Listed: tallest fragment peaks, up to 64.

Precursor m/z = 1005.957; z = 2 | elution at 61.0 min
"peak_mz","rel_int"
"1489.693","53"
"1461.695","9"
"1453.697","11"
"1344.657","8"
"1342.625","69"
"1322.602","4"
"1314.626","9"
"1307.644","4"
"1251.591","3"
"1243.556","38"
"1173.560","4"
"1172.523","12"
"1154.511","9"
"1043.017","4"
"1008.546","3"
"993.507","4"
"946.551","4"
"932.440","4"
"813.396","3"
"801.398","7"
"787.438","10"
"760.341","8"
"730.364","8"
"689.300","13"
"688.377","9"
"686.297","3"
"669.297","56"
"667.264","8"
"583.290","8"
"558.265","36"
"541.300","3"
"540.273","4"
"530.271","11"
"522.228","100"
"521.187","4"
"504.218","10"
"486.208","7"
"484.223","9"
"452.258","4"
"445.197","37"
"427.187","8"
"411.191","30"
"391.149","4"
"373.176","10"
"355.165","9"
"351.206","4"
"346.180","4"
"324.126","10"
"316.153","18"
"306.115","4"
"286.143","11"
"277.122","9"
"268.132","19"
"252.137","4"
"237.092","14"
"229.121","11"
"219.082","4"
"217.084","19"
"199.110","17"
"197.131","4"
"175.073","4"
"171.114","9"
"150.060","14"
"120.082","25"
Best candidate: [Gln->pyro-Glu]-QIADFMASTSHAVFPTSSM 99%
Modifications: cyclisation to pyroglutamate on the N-terminus
Calculated mass: 2009.8863 Da
Share of listed intensity explained: 69%
Protein match: Beta-adducin (ADD2, P35612)
Species: Homo sapiens
Neutral mass: 2009.899 Da
Order not shown by the fragments: Q1-D4, S8-H11, P15-T16
Ion assignments:
y5 522.23
b13 1342.63
y6 669.30
b14 1489.69
b12 1243.56
b5 558.27
b4 411.19
immonium F 120.08
internal PTS-H2O 268.13
internal PT 199.11
y2 237.09
y1 150.06
b6 689.30
b11 1172.52
internal PTS 286.14
y3 324.13
y5-H2O 504.22
internal PTSS 373.18
a14 1461.70
internal AV 171.11
b11-H2O 1154.51
a13 1314.63
b7 760.34
internal SS 175.07
internal FPT 346.18
y3-H2O 306.12
a2 197.13
y2-H2O 219.08
y12 1251.59

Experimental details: Source organism: Homo sapiens. How were the ions fragmented? By HCD.